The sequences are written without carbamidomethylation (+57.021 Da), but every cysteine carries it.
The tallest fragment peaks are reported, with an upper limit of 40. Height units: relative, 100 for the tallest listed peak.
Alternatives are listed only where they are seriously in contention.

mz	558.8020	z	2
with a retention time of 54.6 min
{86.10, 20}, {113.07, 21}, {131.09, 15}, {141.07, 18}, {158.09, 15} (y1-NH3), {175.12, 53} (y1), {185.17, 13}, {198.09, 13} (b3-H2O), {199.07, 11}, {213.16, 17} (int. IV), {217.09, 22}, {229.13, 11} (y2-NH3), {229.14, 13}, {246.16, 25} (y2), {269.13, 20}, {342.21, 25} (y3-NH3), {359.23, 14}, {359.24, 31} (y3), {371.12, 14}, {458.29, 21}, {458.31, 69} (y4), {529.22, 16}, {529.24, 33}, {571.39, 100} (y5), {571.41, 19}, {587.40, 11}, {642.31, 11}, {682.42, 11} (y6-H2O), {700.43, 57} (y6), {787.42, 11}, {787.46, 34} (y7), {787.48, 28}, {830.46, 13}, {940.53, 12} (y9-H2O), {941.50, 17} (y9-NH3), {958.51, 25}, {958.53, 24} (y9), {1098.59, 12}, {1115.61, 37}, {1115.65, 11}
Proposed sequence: GTGNSEIVLAR
Estimated probability: 99%
PTMs: none
Error: -3.6 ppm
Share of listed intensity explained: 54%
Cleavages seen: 8 of 10
Protein match: Transcription termination factor Rho (rho, P56466)
Position in protein: 356-366
Organism: Helicobacter pylori
Neutral mass: 1115.589 Da

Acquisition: Experimental condition: organism: Helicobacter pylori. The enzyme used for digestion was trypsin.